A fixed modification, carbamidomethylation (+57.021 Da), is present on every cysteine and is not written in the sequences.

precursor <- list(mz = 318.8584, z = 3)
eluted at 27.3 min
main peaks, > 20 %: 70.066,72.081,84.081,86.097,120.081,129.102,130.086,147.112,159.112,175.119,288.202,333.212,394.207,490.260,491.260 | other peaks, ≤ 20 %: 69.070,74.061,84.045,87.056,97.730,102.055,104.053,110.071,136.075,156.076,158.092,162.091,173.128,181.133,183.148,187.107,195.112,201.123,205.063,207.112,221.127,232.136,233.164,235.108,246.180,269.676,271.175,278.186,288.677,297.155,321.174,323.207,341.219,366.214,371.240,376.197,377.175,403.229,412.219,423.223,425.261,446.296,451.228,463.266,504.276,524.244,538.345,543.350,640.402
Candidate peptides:
- EGKPPISVK (0.99)
Modifications: none
Calculated monoisotopic mass: 953.5546 Da
Explained intensity: 64%
Backbone bonds with an ion: 6 of 8
Protein: AP-1 complex subunit mu-1 (Ap1m1, P35585)
Position in protein: 371-379
Neutral mass: 953.553 Da
Order not shown by the fragments: E1-K3
Identified fragments: immonium P 70.066, immonium L/I 86.097, y1+ 147.112, b4-H2O+ 394.207, y1-H2O+ 129.102, internal-SV-CO 159.112, y3+ 333.212, b5-H2O+ 491.260, immonium K-NH3 84.081, y1-NH3+ 130.086, immonium V 72.081, internal-SV 187.107, b3-H2O+ 297.155, immonium E-H2O 84.045, y2+ 246.180, internal-IS-CO 173.128, y4+ 446.296, a1+ 102.055, internal-KPP 323.207, internal-PP 195.112, y1++ 74.061, y6+ 640.402, y5+ 543.350, b4+ 412.219, internal-IS 201.123

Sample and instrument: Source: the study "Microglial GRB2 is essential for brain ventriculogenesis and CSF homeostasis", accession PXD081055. The sample was sourced from Mus musculus. Conditions of this sample: material: whole brain; genotype: microglia-specific Grb2 knockout (Cx3cr1-Cre Grb2 fl/fl); health: hydrocephalus. The digestion used trypsin. MS/MS on Q Exactive Plus, fragmentation by HCD.